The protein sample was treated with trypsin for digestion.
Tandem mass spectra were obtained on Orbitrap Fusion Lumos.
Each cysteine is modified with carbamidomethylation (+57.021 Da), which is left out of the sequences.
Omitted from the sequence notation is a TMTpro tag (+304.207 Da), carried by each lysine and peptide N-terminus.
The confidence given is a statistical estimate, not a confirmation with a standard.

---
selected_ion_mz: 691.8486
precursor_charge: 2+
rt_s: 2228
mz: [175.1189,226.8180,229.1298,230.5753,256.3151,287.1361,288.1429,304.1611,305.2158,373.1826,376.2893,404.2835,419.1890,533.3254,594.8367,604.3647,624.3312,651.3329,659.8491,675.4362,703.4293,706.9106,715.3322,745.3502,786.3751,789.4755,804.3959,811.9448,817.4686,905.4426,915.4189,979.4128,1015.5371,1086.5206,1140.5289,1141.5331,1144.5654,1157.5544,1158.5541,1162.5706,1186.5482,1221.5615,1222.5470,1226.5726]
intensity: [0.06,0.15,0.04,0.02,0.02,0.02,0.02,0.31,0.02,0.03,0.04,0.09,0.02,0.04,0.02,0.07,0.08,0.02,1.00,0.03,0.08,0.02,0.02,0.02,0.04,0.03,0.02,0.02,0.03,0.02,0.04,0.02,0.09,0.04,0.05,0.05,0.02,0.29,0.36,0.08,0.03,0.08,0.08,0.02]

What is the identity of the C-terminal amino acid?
R, that is, arginine.

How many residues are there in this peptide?
9 residues.

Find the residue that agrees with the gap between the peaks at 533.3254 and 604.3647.
The separation is 71.0393, consistent with alanine (A) at residue mass 71.0371.

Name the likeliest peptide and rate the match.
VEAVNM[+15.9949]DER [almost certain, 99%]

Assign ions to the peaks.
y1+ 175.1189, y2-NH3+ 287.1361, y2+ 304.1611, tag ion 305.2158, a1+ 376.2893, b1+ 404.2835, y3+ 419.1890, b2+ 533.3254, b3+ 604.3647, p-CH4SO++ 659.8491, a4+ 675.4362, b4+ 703.4293, y6-CH4SO+ 715.3322, y7-CH4SO+ 786.3751, a5+ 789.4755, b5+ 817.4686, y8-CH4SO+ 915.4189, y8+ 979.4128, b7-CH4SO+ 1015.5371

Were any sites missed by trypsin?
There are none.